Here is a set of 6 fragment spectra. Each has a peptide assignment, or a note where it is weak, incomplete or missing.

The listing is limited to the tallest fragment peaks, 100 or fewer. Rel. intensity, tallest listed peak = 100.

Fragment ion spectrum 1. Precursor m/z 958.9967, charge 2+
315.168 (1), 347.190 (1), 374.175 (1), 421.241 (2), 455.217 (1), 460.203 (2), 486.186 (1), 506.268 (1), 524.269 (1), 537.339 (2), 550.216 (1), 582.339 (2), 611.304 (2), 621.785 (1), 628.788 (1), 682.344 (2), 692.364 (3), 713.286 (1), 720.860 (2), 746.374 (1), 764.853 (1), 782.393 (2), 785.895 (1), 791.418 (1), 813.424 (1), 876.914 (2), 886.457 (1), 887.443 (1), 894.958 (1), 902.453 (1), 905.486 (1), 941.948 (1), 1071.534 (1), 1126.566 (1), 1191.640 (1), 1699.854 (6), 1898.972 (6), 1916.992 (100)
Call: no confident match

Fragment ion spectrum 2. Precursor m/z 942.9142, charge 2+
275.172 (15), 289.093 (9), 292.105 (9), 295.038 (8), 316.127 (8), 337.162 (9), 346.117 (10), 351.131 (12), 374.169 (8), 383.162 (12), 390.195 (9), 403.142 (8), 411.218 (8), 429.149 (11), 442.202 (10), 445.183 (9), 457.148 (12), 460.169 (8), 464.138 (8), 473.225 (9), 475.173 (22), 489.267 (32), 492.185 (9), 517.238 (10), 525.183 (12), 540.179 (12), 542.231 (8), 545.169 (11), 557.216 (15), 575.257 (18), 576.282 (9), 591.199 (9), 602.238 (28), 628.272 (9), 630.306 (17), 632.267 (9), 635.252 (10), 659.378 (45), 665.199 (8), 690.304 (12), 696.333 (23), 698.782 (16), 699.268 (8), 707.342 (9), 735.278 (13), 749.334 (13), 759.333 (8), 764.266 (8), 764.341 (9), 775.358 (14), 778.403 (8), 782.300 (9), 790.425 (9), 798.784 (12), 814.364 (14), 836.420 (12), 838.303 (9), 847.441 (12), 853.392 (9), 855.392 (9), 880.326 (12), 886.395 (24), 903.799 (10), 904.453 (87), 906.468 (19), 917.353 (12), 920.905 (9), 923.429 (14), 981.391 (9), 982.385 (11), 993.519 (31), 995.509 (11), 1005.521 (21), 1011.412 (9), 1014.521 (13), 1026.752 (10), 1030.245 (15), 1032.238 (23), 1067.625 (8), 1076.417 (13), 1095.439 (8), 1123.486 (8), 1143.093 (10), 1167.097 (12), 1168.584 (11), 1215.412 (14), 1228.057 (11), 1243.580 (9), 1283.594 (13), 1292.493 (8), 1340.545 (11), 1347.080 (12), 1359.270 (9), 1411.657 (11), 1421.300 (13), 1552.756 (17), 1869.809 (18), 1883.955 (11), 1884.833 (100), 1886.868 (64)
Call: GGC(cam)QAQDYTGGMGIVN(deam)GAK, 0.99
Precursor mass error: -0.2 ppm; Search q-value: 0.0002
Identified fragments:
275.172 → y3
346.117 → internal GC(cam)Q
390.195 → y4
403.142 → b4
457.148 → b5-NH3
489.267 → y5
576.282 → y12-NH3^2
602.238 → b6
659.378 → y7
790.425 → y8
847.441 → y9
880.326 → b8
904.453 → y10
981.391 → b9
1005.521 → y11
1168.584 → y12
1283.594 → y13
1411.657 → y14
1884.833 → prec

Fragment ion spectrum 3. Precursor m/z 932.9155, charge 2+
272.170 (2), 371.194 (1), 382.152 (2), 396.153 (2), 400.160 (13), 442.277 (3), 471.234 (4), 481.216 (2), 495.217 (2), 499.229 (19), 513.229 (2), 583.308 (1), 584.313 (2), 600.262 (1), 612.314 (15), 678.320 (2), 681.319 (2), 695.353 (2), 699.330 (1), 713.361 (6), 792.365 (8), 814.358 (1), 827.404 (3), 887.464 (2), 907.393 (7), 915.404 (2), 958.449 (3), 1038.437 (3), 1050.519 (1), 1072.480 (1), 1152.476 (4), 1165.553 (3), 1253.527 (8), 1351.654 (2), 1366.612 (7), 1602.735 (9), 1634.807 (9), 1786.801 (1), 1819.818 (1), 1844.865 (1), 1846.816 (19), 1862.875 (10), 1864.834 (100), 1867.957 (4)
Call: FDHVITNMN(deam)NNYEPR, 0.85; alternatively FDHVITNMNN(deam)NYEPR, 0.15
These differ only in where the modification sits.
Precursor mass error: -2.4 ppm; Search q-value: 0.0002
Identified fragments under the best match:
272.170 → y2
382.152 → b3-H2O
400.160 → b3
471.234 → a4
481.216 → b4-H2O
499.229 → b4
612.314 → b5
678.320 → y5
695.353 → b6-H2O
713.361 → b6
792.365 → y6
827.404 → b7
907.393 → y7
958.449 → b8
1038.437 → y8
1152.476 → y9
1253.527 → y10
1366.612 → y11
1602.735 → y13
1864.834 → prec

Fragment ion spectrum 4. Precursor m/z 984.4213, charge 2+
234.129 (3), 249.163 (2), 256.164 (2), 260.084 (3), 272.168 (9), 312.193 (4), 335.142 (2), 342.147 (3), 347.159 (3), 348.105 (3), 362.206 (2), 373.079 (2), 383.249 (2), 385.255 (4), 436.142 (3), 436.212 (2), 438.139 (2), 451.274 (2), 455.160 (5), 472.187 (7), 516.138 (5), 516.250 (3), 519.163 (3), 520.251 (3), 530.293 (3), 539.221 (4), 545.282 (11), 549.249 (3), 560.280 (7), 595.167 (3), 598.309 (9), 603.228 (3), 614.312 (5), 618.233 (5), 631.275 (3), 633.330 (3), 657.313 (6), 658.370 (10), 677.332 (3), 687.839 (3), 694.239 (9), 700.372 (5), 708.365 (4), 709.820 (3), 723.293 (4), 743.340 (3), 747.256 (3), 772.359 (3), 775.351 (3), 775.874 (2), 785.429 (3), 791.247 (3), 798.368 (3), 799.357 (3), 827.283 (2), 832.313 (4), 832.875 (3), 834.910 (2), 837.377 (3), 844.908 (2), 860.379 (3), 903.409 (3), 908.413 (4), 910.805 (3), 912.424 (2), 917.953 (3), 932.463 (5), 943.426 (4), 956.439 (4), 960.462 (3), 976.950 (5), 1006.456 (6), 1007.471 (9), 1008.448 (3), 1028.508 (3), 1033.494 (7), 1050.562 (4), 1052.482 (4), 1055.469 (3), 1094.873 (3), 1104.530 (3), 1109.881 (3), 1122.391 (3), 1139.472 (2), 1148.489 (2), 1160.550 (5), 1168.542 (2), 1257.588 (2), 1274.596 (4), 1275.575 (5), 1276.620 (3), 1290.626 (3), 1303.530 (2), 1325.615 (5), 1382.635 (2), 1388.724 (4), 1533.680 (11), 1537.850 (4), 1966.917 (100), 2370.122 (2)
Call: GDMMC(cam)VNQN(-nh3)GGYLC(cam)IPR, 0.20; alternatively GDMMC(cam)VNQ(-nh3)NGGYLC(cam)IPR, 0.10; alternatively GDMMC(cam)VN(-nh3)QNGGYLC(cam)IPR, 0.10
These differ only in where the modification sits.
Identified fragments under the best match:
272.168 → y2
385.255 → y3
545.282 → y4
595.167 → b5
658.370 → y5
694.239 → b6
791.247 → b7-NH3
832.875 → y14^2
1160.550 → y10
1257.588 → y11-NH3
1274.596 → y11
1533.680 → y13

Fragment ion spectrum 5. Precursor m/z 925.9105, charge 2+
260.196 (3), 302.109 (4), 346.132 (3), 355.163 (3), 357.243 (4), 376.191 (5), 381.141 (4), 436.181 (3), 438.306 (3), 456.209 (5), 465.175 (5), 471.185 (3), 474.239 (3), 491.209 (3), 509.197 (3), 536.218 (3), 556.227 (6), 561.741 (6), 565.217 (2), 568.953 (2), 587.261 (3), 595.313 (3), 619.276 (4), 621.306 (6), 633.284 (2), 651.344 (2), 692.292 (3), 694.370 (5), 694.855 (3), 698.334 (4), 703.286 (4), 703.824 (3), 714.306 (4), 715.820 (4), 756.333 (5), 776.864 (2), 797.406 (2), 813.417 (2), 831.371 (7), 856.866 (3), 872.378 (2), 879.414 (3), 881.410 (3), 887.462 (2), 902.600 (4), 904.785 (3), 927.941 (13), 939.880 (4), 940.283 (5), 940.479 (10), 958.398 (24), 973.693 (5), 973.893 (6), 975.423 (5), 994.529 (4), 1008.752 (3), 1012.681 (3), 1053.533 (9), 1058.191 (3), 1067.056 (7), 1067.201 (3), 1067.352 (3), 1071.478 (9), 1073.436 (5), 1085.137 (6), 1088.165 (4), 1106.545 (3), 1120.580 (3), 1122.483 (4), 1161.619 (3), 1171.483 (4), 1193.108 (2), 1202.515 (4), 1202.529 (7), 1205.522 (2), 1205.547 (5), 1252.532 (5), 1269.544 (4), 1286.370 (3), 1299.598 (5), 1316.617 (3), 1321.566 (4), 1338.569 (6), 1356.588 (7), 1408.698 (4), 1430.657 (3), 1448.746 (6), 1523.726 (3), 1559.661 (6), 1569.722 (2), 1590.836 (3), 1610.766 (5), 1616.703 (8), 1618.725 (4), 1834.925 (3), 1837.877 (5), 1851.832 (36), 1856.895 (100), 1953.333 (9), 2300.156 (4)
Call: AYWDIMISN(deam)HQN(deam)SNR, 0.75; alternatively AYWDIMISN(deam)HQ(deam)NSNR, 0.10
These differ only in where the modification sits.
Identified fragments under the best match:
376.191 → y3
436.181 → y7^2
471.185 → y8-NH3^2
536.218 → b4
619.276 → y5
715.820 → y12^2
756.333 → y6
958.398 → y8
1071.478 → y9
1202.515 → y10
1616.703 → y13

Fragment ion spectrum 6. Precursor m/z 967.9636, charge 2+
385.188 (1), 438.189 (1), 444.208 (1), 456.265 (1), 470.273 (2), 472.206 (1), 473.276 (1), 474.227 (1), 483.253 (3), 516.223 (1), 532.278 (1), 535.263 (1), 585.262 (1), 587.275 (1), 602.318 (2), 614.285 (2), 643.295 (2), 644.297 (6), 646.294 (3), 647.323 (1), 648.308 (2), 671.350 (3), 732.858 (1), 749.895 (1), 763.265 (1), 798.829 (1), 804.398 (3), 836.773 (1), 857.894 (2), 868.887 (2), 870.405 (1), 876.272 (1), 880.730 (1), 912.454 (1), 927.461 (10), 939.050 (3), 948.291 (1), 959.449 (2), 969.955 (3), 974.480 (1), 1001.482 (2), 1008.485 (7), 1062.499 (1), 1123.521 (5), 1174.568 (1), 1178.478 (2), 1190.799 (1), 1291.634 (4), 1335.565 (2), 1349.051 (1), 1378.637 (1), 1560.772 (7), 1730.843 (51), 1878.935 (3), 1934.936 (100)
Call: GFP(ox)GPP(ox)GPP(ox)GVP(ox)GLP(ox)GEP(ox)GR, 0.35
Identified fragments:
474.227 → y4
585.262 → b6
644.297 → y6
647.323 → y13^2
927.461 → y9
959.449 → prec-NH3^2
1008.485 → b11
1291.634 → b14
1560.772 → y16
1730.843 → y18
1934.936 → prec

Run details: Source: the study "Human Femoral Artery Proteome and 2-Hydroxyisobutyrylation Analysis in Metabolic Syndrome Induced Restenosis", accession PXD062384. The sample comes from Homo sapiens. Digestion enzyme: trypsin. Source instrument: timsTOF Pro. Fragment m/z values are singly charged equivalents where a charge could be assigned, and as recorded otherwise.